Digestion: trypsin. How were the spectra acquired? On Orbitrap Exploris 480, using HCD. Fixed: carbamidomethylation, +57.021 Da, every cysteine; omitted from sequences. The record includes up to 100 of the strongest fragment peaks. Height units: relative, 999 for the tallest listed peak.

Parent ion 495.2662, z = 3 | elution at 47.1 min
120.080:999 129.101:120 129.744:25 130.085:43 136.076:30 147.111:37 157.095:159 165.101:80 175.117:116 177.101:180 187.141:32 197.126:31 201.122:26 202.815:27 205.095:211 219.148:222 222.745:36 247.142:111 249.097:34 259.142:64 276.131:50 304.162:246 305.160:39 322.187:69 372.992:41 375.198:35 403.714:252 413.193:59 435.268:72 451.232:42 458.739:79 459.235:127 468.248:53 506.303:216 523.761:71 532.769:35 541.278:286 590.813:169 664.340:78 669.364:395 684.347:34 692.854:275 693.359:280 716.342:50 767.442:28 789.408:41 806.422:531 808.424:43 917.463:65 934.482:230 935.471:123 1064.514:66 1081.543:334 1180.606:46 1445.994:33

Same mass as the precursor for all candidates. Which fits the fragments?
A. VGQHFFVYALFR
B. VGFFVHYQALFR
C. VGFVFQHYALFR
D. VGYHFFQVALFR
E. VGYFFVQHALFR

Candidate C. Matched b and y ion counts: 9 for A, 12 for B, 16 for C, 7 for D and 7 for E.

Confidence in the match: confident
Ion assignments:
  120.08 imm. F
  806.42 y6
  669.36 y5
  1081.54 y8
  541.28 y8++
  693.36 y11++ iso1
  692.85 y11++
  403.71 y6++
  304.16 b3
  934.48 y7
  219.15 internal FV-CO
  506.30 y4
  205.10 internal GF
  177.10 internal GF-CO
  590.81 y9++
  157.10 b2
  459.24 y7-NH3++
  129.10 a2
  175.12 y1
  247.14 internal FV
  664.34 y10++
  435.27 y3
  322.19 y2
  1064.51 y8-NH3
  917.46 y7-NH3
  276.13 internal FQ
  1180.61 y9
  451.23 internal GFVF
  789.41 y6-NH3
  305.16 y2-NH3
  532.77 y8-NH3++
  375.20 internal VFQ
  684.35 y11-NH3++
  136.08 imm. Y